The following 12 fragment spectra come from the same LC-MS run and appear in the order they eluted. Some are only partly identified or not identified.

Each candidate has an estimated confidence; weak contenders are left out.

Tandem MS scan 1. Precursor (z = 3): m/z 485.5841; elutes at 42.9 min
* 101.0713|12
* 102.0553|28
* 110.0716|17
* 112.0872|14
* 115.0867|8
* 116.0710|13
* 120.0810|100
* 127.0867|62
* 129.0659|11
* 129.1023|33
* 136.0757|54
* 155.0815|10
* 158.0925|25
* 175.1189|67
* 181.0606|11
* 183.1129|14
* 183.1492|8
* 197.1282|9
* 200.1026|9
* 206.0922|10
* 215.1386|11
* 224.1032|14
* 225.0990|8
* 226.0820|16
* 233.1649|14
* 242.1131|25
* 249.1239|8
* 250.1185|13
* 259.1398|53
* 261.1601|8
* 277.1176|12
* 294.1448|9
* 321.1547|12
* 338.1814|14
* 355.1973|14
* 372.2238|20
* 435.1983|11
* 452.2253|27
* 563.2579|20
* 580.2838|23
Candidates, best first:
- SK(+43.01)IFENLQNYR - 0.85
Modifications: carbamylation on K2
Bonds covered: 6 of 10
Measured neutral mass: 1453.730 Da
Marked peaks: 175.12 (y(1)), 338.18 (y(2)), 452.23 (y(3)), 580.28 (y(4)), 259.14 (b(2)), 372.22 (b(3)), 158.09 (y(1)-NH3), 321.15 (y(2)-NH3), 435.20 (y(3)-NH3), 563.26 (y(4)-NH3), 242.11 (b(2)-NH3), 355.20 (b(3)-NH3), 233.16 (int. IF-CO), 249.12 (int. FE-CO), 261.16 (int. IF), 277.12 (int. FE), 101.07 (Imm-Q), 102.06 (Imm-E), 112.09 (Imm-R-NH3), 120.08 (Imm-F), 136.08 (Imm-Y)

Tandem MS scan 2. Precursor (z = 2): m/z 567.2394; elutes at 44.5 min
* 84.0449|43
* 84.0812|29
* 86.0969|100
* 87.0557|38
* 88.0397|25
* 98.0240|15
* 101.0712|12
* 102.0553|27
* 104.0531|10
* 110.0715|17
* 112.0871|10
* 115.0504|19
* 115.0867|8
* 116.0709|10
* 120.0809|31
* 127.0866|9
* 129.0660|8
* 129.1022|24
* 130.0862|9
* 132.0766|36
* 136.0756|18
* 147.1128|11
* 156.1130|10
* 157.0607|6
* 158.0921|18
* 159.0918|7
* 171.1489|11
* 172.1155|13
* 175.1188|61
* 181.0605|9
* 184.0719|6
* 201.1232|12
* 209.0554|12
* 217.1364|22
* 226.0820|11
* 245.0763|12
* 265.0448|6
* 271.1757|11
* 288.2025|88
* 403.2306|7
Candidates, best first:
- NQDDEEDLR - 0.35
Measured neutral mass: 1132.464 Da
Marked peaks: 175.12 (y(1)), 288.20 (y(2)), 403.23 (y(3)), 158.09 (y(1)-NH3), 271.18 (y(2)-NH3), 226.08 (b(2)-NH3), 87.06 (a(1)), 245.08 (int. DE), 84.04 (Imm-E-H2O), 86.10 (Imm-L/I), 88.04 (Imm-D), 101.07 (Imm-Q), 102.06 (Imm-E), 112.09 (Imm-R-NH3)

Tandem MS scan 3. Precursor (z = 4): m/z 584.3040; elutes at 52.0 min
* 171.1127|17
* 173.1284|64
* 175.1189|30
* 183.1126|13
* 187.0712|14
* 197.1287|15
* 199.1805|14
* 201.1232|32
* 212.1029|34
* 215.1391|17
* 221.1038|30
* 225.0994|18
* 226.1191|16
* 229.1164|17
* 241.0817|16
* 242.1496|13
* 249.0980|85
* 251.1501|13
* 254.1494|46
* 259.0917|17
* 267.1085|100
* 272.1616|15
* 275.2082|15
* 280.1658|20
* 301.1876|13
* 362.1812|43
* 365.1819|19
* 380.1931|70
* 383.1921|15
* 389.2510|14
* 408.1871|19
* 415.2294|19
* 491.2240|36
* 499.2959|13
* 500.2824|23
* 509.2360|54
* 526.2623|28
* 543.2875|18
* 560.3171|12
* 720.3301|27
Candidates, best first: unassigned
Measured neutral mass: 2333.187 Da

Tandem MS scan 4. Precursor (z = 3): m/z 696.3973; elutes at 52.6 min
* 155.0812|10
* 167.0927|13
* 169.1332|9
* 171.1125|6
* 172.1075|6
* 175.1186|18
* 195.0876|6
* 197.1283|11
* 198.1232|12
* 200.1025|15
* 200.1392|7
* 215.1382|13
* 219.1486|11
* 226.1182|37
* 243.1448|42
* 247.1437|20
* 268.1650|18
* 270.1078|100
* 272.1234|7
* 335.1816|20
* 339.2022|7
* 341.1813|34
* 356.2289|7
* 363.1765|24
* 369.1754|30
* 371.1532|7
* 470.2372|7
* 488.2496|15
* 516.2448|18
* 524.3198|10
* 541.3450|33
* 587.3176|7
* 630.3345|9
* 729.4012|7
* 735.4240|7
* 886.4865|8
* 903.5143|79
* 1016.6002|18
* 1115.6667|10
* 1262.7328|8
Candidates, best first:
- AK(+43.01)LTPGDVFVIPAGHPVAVR - 0.35
Measured neutral mass: 2086.170 Da
Marked peaks: 175.12 (y(1)), 541.35 (y(5)), 735.42 (y(7)), 903.51 (y(9)), 1016.60 (y(10)), 1115.67 (y(11)), 1262.73 (y(12)), 243.14 (b(2)), 356.23 (b(3)), 524.32 (y(5)-NH3), 886.49 (y(9)-NH3), 226.12 (b(2)-NH3), 339.20 (b(3)-NH3), 268.17 (int. PVA), 270.11 (int. PGD), 272.12 (int. GDV), 363.18 (int. PAGH), 369.18 (int. PGDV), 371.15 (int. TPGD), 516.24 (int. PGDVF)

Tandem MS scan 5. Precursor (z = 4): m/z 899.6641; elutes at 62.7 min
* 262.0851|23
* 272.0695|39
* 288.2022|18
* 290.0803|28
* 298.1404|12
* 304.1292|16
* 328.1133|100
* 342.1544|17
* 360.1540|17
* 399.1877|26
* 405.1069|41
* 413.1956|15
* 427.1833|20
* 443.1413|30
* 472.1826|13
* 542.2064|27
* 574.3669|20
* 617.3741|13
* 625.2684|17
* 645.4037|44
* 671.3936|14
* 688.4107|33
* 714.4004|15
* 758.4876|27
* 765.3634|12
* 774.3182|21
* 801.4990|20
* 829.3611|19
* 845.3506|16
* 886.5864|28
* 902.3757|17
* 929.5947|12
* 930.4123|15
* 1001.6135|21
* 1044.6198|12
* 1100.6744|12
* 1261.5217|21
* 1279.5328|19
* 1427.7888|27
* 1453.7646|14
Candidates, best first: unknown
Measured neutral mass: 3594.627 Da

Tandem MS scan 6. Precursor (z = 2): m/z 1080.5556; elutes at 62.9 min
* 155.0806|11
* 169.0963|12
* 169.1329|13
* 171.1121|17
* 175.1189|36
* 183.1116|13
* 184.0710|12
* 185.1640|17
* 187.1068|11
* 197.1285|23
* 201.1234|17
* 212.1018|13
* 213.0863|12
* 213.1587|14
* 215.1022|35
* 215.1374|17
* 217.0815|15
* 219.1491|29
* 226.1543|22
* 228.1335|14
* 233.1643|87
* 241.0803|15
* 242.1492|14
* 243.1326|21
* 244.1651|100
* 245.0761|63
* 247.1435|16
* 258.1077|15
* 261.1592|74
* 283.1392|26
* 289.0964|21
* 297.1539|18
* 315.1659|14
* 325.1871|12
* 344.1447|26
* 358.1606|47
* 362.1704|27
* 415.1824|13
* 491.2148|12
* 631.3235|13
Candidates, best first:
- IFVDELGAQENSLINC(+71.04)VPK - 0.35
Measured neutral mass: 2159.097 Da
Marked peaks: 244.17 (y(2)), 631.32 (y(5)), 261.16 (b(2)), 226.15 (y(2)-H2O), 233.16 (a(2)), 242.15 (int. LGA), 297.15 (int. NSL-H2O), 315.17 (int. NSL), 344.14 (int. VDE), 358.16 (int. DEL), 362.17 (int. FVD), 415.18 (int. DELG), 491.21 (int. FVDE)

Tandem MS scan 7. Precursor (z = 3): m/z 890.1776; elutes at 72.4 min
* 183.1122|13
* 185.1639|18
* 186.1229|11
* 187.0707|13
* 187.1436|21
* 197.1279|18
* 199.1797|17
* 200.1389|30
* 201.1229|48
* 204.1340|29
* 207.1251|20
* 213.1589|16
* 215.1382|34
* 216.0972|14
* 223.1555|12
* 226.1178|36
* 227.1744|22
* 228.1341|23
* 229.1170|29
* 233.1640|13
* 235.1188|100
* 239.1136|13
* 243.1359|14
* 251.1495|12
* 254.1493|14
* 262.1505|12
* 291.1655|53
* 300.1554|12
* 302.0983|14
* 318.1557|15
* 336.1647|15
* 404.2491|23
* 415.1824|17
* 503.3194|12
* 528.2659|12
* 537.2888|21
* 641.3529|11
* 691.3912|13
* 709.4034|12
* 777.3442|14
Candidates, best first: no peptide assigned
Measured neutral mass: 2667.511 Da

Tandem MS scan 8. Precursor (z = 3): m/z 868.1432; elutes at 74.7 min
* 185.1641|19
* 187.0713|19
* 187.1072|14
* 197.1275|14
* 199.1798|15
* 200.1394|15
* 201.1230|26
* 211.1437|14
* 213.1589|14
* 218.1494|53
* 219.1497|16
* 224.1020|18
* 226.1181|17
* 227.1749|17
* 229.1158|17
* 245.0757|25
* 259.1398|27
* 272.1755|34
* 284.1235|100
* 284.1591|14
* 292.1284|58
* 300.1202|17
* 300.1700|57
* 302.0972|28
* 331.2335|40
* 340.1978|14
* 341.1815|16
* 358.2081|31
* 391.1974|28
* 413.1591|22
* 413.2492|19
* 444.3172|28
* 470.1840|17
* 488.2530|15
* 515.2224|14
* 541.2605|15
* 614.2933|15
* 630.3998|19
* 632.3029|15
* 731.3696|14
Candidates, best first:
- SGFVSK(+43.01)VILPADEGVESTIWLLAK - 0.40
Measured neutral mass: 2601.408 Da
Marked peaks: 218.15 (y(2)), 331.23 (y(3)), 444.32 (y(4)), 630.40 (y(5)), 292.13 (b(3)), 391.20 (b(4)), 200.14 (y(2)-H2O), 201.12 (y(2)-NH3), 632.30 (b(6)-NH3), 731.37 (b(7)-NH3), 284.12 (int. PAD), 302.10 (int. DEG), 340.20 (int. VSK(+43.01)-H2O), 358.21 (int. VSK(+43.01)), 470.18 (int. PADEG), 488.25 (int. STIW)

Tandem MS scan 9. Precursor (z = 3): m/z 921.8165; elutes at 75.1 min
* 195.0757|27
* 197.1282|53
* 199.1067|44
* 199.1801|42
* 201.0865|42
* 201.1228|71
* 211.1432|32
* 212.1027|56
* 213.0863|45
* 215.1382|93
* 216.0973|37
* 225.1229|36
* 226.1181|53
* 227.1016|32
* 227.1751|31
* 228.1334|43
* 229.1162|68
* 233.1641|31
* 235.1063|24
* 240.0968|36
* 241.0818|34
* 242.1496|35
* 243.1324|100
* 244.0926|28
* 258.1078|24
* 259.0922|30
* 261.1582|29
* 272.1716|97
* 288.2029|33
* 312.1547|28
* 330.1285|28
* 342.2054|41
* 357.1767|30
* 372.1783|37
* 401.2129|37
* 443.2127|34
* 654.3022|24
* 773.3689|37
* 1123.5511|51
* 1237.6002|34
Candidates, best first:
- LEEAIESLTEAIILNPTSAIMYANR with an M+1 precursor - 0.90
Modifications: none
Bonds covered: 6 of 24
Measured neutral mass: 2762.428 Da (M+1 peak)
Marked peaks: 654.30 (y(5)), 1123.55 (y(10)), 1237.60 (y(11)), 243.13 (b(2)), 372.18 (b(3)), 443.21 (b(4)), 225.12 (b(2)-H2O), 215.14 (a(2)), 330.13 (int. EEA), 357.18 (int. PTSA)

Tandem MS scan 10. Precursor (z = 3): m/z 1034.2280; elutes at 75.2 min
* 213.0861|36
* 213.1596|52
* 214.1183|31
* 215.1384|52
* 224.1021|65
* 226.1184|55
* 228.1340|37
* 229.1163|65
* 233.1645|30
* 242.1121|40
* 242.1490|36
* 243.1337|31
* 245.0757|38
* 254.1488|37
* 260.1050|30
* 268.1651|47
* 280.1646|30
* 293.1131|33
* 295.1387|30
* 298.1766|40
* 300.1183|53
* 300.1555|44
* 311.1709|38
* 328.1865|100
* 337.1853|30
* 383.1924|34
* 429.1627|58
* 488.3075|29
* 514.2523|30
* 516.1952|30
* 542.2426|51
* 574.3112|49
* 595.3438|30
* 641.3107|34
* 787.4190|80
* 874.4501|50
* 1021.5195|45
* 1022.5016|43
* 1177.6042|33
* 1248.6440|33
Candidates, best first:
- IVDLATLTGAC(+57.02)VVALGPSIAGVFSPSDELVK with an M+1 precursor - 0.90
Modifications: carbamidomethylation on C11
Bonds covered: 8 of 30
Measured neutral mass: 3099.662 Da (M+1 peak)
Marked peaks: 488.31 (y(4)), 787.42 (y(7)), 874.45 (y(8)), 1021.52 (y(9)), 1177.60 (y(11)), 1248.64 (y(12)), 213.16 (b(2)), 328.19 (b(3)), 595.34 (b(6)-H2O), 224.10 (int. GPS-H2O), 228.13 (int. AGV), 242.11 (int. GPS), 242.15 (int. ALG), 268.17 (int. LGP), 280.16 (int. PSI-H2O), 298.18 (int. PSI), 300.12 (int. PSD), 300.16 (int. DLA), 429.16 (int. PSDE), 542.24 (int. PSDEL), 641.31 (int. PSDELV)

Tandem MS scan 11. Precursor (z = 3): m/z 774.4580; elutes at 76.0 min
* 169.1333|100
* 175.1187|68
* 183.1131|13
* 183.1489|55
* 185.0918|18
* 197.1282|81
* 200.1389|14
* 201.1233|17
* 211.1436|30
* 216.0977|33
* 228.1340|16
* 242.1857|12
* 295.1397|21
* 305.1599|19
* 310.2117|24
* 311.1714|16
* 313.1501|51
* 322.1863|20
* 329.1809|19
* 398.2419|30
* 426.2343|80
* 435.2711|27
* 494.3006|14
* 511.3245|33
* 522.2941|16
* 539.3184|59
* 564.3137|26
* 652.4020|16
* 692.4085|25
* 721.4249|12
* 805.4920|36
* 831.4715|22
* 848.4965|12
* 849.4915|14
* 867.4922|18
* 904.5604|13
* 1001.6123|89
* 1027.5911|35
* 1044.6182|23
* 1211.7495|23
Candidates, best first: none found
Measured neutral mass: 2320.352 Da

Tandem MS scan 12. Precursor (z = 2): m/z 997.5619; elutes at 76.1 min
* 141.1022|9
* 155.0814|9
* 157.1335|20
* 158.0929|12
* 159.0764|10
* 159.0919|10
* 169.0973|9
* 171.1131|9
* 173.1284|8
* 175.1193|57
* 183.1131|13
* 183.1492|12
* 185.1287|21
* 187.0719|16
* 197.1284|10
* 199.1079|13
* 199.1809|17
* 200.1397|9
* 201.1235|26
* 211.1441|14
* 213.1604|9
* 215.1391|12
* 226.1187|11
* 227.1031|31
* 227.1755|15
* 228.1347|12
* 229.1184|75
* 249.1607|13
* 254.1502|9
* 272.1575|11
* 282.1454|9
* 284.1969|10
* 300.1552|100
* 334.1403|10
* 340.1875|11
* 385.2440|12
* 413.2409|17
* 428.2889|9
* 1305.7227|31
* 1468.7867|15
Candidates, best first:
- IDAIIYPEISSFLMLIR - 0.75
Measured neutral mass: 1993.109 Da
Marked peaks: 175.12 (y(1)), 1305.72 (y(11)), 1468.79 (y(12)), 229.12 (b(2)), 300.16 (b(3)), 413.24 (b(4)), 158.09 (y(1)-NH3), 282.15 (b(3)-H2O), 201.12 (a(2)), 272.16 (a(3)), 385.24 (a(4)), 157.13 (int. AI-CO), 159.08 (int. DA-CO), 185.13 (int. AI), 187.07 (int. DA), 199.11 (int. PE-CO), 199.18 (int. II-CO), 227.10 (int. PE), 227.18 (int. II), 340.19 (int. PEI)

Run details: The enzyme used for digestion was trypsin. Fragmented by HCD.